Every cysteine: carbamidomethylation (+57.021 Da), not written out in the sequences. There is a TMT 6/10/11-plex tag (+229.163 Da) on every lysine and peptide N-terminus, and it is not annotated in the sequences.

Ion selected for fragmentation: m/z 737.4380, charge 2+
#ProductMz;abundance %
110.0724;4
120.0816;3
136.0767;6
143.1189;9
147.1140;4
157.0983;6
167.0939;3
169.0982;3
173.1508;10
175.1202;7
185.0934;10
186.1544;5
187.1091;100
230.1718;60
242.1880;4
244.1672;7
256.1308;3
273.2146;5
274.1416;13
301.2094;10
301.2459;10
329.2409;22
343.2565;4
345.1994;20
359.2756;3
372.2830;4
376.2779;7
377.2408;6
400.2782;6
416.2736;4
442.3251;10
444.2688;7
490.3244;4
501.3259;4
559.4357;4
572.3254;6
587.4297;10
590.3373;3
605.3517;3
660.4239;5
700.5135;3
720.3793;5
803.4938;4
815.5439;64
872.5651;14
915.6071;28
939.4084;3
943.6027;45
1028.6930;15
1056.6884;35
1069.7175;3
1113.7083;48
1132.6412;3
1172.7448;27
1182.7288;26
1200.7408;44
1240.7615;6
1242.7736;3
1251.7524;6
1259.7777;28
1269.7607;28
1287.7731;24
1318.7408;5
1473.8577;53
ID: KLDGALGSSPA
Posterior probability: 99%
PTMs: only the fixed ones
Chemical formula: C59[13C]8H114N14[15N]2O20
Monoisotopic mass: 1472.8604 Da
Explained intensity: 68%
Protein match: Outer-membrane lipoprotein carrier protein (lolA, Q0KDL8)
Protein positions: 107-117
Neutral mass: 1472.861 Da
Order taken from the database: P10-A11
Peaks accounted for: 187.11 (y2) | 815.54 (b3) | 230.17 (intact tag) | 1113.71 (b7) | 943.60 (b5) | 1200.74 (b8) | 1056.69 (b6) | 1269.76 (b9-H2O) | 1259.78 (a9) | 915.61 (a5) | 1172.74 (a8) | 1182.73 (b8-H2O) | 1287.77 (b9) | 1028.69 (a6) | 872.57 (b4) | 274.14 (y3) | 185.09 (SP internal) | 587.43 (b1) | 157.10 (SP-CO internal) | 559.44 (a1) | 700.51 (b2) | 256.13 (y3-H2O) | 169.10 (y2-H2O)

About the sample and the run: The material is from Cupriavidus necator H16. The proteins underwent trypsin digestion. Instrument | Q Exactive. Peaks come from MaxQuant's processed lists, in which most multiply charged fragments are given as 1+.